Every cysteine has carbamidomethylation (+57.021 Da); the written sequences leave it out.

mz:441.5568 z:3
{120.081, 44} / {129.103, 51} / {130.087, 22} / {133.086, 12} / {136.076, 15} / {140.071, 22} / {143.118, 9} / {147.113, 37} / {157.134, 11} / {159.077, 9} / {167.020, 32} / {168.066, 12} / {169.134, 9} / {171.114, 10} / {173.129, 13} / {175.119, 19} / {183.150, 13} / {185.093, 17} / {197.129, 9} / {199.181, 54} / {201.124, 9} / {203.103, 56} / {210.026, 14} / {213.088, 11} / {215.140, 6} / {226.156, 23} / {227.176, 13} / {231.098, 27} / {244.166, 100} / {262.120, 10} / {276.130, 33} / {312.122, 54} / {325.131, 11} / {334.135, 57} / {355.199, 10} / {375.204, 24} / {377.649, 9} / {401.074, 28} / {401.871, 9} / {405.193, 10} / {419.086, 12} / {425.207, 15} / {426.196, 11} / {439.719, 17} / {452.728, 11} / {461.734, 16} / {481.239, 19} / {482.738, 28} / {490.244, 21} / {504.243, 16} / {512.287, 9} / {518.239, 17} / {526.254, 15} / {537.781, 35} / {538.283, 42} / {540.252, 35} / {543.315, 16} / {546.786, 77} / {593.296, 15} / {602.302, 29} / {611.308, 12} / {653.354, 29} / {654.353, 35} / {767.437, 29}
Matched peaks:
- y2, 244.17
- y10^2+, 546.79
- a2, 203.10
- y1-H2O, 129.10
- y10-H2O^2+ iso1, 538.28
- y1, 147.11
- y10-H2O^2+, 537.78
- y11-H2O^2+, 602.30
- b2, 231.10
- y2-H2O, 226.16
- y1-NH3, 130.09
- y9^2+, 490.24
- y9-H2O^2+, 481.24
- y5, 543.32
- y8^2+, 461.73
- y11^2+, 611.31
- b2-H2O, 213.09
- y8-H2O^2+, 452.73
- y3-H2O, 355.20
- y7^2+, 405.19
Sequence: TELGLDLGLEPK + a calcium ion in place of two protons (+37.947 Da) (site open)
Reliability: 90%
Lower-ranked matches: none
Taxon: Homo sapiens

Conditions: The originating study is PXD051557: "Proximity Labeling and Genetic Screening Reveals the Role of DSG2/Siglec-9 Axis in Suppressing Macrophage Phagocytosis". Derived from Homo sapiens. Sample conditions: strain: A375 melanoma cell line; material: cells; extract: streptavidin enrichment of biotinylated proteins. Digestion: trypsin. Instrument = Q Exactive; fragmentation = HCD.